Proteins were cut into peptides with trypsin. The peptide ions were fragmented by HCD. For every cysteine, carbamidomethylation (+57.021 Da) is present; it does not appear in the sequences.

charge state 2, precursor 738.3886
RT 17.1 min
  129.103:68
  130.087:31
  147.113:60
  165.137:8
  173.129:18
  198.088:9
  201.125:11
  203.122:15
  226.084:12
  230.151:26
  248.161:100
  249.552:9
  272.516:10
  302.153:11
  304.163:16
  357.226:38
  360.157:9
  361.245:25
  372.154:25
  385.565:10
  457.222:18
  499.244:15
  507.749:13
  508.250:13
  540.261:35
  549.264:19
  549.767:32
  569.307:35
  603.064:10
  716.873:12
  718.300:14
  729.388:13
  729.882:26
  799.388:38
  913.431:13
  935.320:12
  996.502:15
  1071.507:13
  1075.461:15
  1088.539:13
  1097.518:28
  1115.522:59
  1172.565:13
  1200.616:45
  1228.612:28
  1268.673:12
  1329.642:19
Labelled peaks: 147.113 y(1); 248.161 y(2); 361.245 y(3); 201.125 b(2); 357.226 b(3); 569.307 b(5); 799.388 b(7); 913.431 b(8); 457.222 b(8)++; 507.749 b(9)++; 1115.522 b(10); 1228.612 b(11); 1329.642 b(12); 129.103 y(1)-H2O; 130.087 y(1)-NH3; 230.151 y(2)-H2O; 1097.518 b(10)-H2O; 549.264 b(10)-H2O++; 549.767 b(10)-NH3++; 173.129 a(2); 1200.616 a(11); 729.388 parent-H2O++; 729.882 parent-NH3++; 508.250 b(9)++ M+1
Peptide call: SLRPDTENTTITK
P(correct): 99%
Other contenders: none
PTMs: none
Molecular formula: C61H106N18O24
Error: -0.1 ppm
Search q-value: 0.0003